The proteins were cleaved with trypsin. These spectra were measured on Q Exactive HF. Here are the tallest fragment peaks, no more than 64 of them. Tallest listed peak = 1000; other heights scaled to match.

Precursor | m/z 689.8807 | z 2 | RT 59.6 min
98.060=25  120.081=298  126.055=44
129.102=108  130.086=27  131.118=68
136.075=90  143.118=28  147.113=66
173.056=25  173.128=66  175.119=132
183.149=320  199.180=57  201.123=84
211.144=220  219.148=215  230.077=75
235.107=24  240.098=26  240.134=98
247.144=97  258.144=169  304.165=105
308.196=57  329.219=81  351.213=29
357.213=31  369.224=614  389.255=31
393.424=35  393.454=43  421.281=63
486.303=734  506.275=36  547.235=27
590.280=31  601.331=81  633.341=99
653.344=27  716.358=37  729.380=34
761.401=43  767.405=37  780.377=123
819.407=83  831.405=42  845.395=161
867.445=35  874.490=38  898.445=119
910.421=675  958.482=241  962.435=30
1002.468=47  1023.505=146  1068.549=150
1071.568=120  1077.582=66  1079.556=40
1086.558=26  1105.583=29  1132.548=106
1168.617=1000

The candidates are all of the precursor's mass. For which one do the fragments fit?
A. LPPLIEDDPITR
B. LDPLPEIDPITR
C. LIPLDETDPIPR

A. b and y ions matched: 13 for A, 5 for B and 2 for C.

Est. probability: 99%
Labelled peaks: 1168.617 [y10] | 486.303 [y4] | 183.149 [a2] | 958.482 [y8] | 211.144 [b2] | 845.395 [y7] | 175.119 [y1] | 1071.568 [y9] | 633.341 [y11^2+] | 601.331 [y5] | 421.281 [b4] | 308.196 [b3] | 716.358 [y6] | 389.255 [y3]
Likely also present: VSAVIPC[Carbamidomethyl]FPYAR, 2+, precursor 690.36. Ions: 258.144 [b3] | 357.213 [b4] | 506.275 [y4] | 653.344 [y5] | 910.421 [y7] | 1023.505 [y8]